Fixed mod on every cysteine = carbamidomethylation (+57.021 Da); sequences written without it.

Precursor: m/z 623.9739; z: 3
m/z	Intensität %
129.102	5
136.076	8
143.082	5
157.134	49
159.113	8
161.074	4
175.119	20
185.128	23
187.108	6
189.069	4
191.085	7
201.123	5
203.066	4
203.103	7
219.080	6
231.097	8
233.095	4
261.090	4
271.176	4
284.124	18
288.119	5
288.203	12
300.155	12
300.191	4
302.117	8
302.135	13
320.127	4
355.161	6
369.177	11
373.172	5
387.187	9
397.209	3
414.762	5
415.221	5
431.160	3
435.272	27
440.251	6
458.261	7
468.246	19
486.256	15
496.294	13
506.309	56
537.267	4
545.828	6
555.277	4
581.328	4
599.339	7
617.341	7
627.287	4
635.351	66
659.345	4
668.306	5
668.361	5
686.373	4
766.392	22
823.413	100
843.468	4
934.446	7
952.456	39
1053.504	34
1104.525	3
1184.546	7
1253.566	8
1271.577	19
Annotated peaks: 157.134 (a2); 159.113 (SV-28 internal); 161.074 (GM-28 internal); 175.119 (y1); 185.128 (b2); 187.108 (SV internal); 189.069 (GM internal); 191.085 (SM-28 internal); 201.123 (IS internal); 203.066 (DS internal); 203.103 (TE-28 internal); 219.080 (SM internal); 231.097 (TE internal); 233.095 (MT internal); 261.090 (ME internal); 271.176 (y2-17); 284.124 (DSV-18 internal); 288.119 (TEG internal); 288.203 (y2); 300.155 (b3); 300.191 (SVI internal); 302.117 (SMT-18 internal); 302.135 (DSV internal); 320.127 (SMT internal); 369.177 (b4-18); 387.187 (b4); 415.221 (LDSV internal); 435.272 (y3); 458.261 (a5); 468.246 (b5-18); 486.256 (b5); 506.309 (y4); 581.328 (b6-18); 599.339 (b6); 617.341 (y5-18); 627.287 (y11-18^2+); 635.351 (y5); 668.361 (b7-18); 686.373 (b7); 766.392 (y6); 823.413 (y7); 934.446 (y8-18); 952.456 (y8); 1053.504 (y9); 1104.525 (b11); 1184.546 (y10); 1253.566 (y11-18); 1271.577 (y11)
Proposed peptide: ALDSVISMTEGMEAFLR - confident
Modified residues: none; Molecular formula: C80H132N20O27S2; Theoretical neutral mass: 1868.9012 Da; Mass error: -0.7 ppm; Explained intensity: 89%; Backbone bonds with an ion: 15 of 16; Protein: Protein virilizer homolog (VIRMA, Q69YN4); Species: Homo sapiens; Order not shown by the fragments: A1-L2

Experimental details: Sampled organism(s): Homo sapiens. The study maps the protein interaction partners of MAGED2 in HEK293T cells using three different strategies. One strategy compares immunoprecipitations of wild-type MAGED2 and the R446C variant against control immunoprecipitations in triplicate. Sample conditions: strain: HEK293T; material: cells; treatment: control immunoprecipitation. Digestion: trypsin. Peptide fragmentation: HCD.